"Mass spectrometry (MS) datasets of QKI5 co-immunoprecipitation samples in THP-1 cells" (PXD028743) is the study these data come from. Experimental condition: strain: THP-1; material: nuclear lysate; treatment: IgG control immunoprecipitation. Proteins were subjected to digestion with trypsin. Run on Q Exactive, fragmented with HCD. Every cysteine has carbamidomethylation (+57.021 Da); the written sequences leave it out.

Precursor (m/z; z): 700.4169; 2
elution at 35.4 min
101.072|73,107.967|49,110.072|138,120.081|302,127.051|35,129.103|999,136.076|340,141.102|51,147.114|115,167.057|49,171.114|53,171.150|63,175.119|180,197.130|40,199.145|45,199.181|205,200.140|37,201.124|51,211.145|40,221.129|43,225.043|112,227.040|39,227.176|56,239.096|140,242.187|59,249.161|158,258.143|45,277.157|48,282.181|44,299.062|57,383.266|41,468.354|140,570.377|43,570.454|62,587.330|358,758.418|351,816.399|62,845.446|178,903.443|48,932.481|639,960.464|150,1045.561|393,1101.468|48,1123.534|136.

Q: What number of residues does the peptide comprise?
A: A total of 13 residues.

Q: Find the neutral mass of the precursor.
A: A neutral mass of 1398.819 Da follows from (m/z − 1.00728) × 2.

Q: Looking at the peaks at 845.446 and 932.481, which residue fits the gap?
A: The spacing of 87.035 matches serine (S), whose residue mass is 87.032.

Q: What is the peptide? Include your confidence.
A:
#1 LIKLSSPATLNSR: almost certain, 99%

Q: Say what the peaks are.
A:
ion	m/z
y9	932.481
y10	1045.561
y11++	587.330
y7	758.418
a2	199.181
y1	175.119
y8	845.446
b4	468.354
b2	227.176

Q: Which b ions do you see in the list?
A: b2 and b4.

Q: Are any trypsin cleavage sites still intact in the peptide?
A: The peptide has 1, after K3.

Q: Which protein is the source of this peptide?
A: Trypsin (P00761, Sus scrofa), residues 95 to 107.